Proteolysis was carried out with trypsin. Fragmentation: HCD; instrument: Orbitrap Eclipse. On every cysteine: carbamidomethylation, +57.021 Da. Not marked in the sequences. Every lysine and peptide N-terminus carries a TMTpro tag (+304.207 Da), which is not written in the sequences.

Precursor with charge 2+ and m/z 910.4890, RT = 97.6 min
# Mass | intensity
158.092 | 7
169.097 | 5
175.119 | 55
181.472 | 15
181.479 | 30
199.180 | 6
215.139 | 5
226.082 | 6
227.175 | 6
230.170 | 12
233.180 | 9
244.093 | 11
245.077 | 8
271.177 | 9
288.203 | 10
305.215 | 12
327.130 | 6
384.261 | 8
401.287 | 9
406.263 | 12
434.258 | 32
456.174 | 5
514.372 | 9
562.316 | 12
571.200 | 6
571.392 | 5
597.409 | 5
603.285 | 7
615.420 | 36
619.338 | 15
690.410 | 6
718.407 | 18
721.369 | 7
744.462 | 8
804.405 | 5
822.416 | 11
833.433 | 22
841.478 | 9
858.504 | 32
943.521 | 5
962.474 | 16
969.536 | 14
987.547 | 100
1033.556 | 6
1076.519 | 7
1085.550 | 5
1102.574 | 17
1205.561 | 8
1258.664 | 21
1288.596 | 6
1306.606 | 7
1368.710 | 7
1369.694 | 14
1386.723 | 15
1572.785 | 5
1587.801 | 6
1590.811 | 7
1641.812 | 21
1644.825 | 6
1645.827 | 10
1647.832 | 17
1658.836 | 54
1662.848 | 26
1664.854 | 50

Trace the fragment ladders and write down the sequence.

With m/z 910.4890 and charge 2+, the precursor has a neutral mass of 1818.963 Da.

y series, reading in from the C-terminus, initial value water plus a proton (19.018):
y1 175.119: +156.101 = R
y2 288.203: +113.084 = L/I
y3 401.287: +113.084 = L/I
y4 514.372: +113.085 = L/I
y5 615.420: +101.048 = T
y6 744.462: +129.042 = E
y7 858.504: +114.042 = N
y8 987.547: +129.043 = E
y9 1102.574: +115.027 = D
y? 1258.664: +156.090 = possibly R, or G + V
y? 1386.723: +128.059 = Q
Last y ion to MH+: 433.25 = E with the terminal +304.21

From the N-terminus, the b series, with one proton (1.007) as its origin:
b1 434.258: +433.251 = E with the terminal +304.21
b2 562.316: +128.058 = Q
b3 619.338: +57.022 = G
b4 718.407: +99.069 = V
b5 833.433: +115.026 = D
b6 962.474: +129.041 = E
b7 1076.519: +114.045 = N
b8 1205.561: +129.042 = E
b9 1306.606: +101.045 = T

We match the spectrum to EQGVDENETLLLR, calculated mass 1818.965 Da. The mass differences alone cannot distinguish L from I.

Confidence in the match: 99%
Labelled peaks: 987.547 -> y8; 175.119 -> y1; 615.420 -> y5; 858.504 -> y7; 434.258 -> b1; 833.433 -> b5; 1258.664 -> y11; 718.407 -> b4; 1102.574 -> y9; 962.474 -> b6; 1386.723 -> y12; 619.338 -> b3; 1369.694 -> y12-NH3; 969.536 -> y8-H2O; 305.215 -> cleaved tag; 562.316 -> b2; 406.263 -> a1; 244.093 -> internal EN; 288.203 -> y2; 271.177 -> y2-NH3; 514.372 -> y4; 401.287 -> y3; 841.478 -> y7-NH3; 1205.561 -> b8; 245.077 -> internal DE; 384.261 -> y3-NH3; 744.462 -> y6; 1368.710 -> y12-H2O; 1306.606 -> b9; 158.092 -> y1-NH3; 1076.519 -> b7; 1288.596 -> b9-H2O; 226.082 -> internal EN-H2O; 690.410 -> a4; 227.175 -> internal LL; 199.180 -> internal LL-CO; 597.409 -> y5-H2O; 215.139 -> internal TL; 1085.550 -> y9-NH3